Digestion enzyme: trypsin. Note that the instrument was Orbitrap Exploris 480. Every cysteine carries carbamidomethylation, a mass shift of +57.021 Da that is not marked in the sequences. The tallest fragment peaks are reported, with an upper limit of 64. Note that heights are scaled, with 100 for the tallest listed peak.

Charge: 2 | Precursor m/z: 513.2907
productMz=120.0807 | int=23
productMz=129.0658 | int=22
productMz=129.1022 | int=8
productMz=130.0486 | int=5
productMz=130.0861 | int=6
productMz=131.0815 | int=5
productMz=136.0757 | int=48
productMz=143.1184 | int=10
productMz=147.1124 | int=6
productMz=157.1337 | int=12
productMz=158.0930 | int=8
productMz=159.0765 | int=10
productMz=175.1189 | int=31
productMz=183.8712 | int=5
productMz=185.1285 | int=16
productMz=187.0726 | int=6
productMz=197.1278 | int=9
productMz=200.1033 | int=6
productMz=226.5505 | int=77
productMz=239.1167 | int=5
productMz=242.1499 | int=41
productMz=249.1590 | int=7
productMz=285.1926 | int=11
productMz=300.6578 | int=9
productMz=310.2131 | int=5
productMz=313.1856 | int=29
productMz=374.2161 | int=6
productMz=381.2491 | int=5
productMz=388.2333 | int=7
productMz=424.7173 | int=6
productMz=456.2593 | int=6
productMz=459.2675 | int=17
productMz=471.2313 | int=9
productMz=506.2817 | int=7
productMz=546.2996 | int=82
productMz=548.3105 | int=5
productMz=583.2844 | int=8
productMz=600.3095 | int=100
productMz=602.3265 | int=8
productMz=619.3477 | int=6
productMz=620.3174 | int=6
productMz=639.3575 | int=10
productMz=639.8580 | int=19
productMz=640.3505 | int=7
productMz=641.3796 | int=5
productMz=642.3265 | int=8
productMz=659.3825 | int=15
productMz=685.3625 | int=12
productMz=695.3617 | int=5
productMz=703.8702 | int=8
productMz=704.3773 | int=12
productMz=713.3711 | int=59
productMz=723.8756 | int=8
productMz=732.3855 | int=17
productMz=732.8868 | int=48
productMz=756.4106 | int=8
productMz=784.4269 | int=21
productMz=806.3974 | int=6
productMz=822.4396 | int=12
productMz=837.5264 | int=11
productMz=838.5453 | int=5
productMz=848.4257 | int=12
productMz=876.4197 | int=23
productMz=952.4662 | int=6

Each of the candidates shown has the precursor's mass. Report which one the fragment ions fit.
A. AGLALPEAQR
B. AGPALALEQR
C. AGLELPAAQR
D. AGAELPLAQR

Answer A: AGLALPEAQR. Series b and y, matched ions: 8 for A, 2 for B, 5 for C and 4 for D.

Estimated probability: 99%
Annotation: y5 at 600.31, b3 at 242.15, y1 at 175.12, b4 at 313.19, b2 at 129.07, y7 at 784.43, a4 at 285.19, y5^2+ at 300.66, y1-NH3 at 158.09, y5-NH3 at 583.28, y3 at 374.22
Likely co-fragmented peptide: AGEGRLEYLSANVR, charge 3, m/z 512.27; its peaks: y3 at 388.23, y4 at 459.27, b5 at 471.23, y5 at 546.30, y6 at 659.38, b8 at 876.42